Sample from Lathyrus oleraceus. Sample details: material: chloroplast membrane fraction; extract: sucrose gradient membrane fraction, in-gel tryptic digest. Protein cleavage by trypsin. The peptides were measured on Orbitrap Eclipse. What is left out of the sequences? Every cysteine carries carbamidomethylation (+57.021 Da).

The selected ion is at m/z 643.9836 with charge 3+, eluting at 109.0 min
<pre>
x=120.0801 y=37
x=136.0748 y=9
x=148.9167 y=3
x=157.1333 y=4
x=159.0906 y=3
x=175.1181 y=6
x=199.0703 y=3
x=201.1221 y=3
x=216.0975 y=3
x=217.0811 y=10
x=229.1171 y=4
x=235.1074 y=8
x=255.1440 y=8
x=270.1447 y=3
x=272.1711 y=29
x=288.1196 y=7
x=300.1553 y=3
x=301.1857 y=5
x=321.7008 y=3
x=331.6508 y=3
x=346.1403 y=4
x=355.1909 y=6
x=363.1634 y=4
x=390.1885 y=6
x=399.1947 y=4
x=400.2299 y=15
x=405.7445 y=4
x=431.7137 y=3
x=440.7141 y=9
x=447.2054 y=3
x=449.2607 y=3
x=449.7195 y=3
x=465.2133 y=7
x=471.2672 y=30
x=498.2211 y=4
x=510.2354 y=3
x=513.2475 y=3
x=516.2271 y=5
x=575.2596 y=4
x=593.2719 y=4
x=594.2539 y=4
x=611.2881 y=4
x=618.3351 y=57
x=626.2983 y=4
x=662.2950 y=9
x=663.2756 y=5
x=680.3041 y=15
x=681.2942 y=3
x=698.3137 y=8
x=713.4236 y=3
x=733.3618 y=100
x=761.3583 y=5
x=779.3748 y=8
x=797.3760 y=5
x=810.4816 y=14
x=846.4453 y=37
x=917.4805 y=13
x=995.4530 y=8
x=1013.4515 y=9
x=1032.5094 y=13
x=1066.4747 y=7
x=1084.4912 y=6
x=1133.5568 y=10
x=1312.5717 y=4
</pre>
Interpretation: QSFFTSVTDALDFAQPR
Probability: 99%
Elemental formula: C87H128N22O28; Monoisotopic mass: 1928.9268 Da; Mass error: +1.1 ppm; Bond coverage: 14 of 16; Protein match: GATA-type transcription activator N-terminal domain-containing protein (KIW84_052150, A0A9D4WP18); Residues: 52-68; Organism: Pisum sativum; Measured neutral mass: 1928.929 Da
Assigned peaks:
m/z 733.3618: y6
m/z 618.3351: y5
m/z 846.4453: y7
m/z 120.0801: imm. F
m/z 471.2672: y4
m/z 272.1711: y2
m/z 400.2299: y3
m/z 680.3041: b6-H2O
m/z 1032.5094: y9
m/z 917.4805: y8
m/z 1133.5568: y10
m/z 217.0811: TD internal
m/z 1013.4515: b9
m/z 235.1074: SF internal
m/z 698.3137: b6
m/z 255.1440: y2-NH3
m/z 995.4530: b9-H2O
m/z 779.3748: b7-H2O
m/z 288.1196: TDA internal
m/z 1066.4747: b10-H2O
m/z 175.1181: y1
m/z 1084.4912: b10
m/z 797.3760: b7
m/z 229.1171: LD internal
m/z 594.2539: b5-NH3
m/z 593.2719: b5-H2O
m/z 363.1634: b3
m/z 346.1403: b3-NH3
m/z 510.2354: b4
m/z 216.0975: b2
m/z 199.0703: b2-NH3
m/z 300.1553: DAL internal
m/z 201.1221: VT internal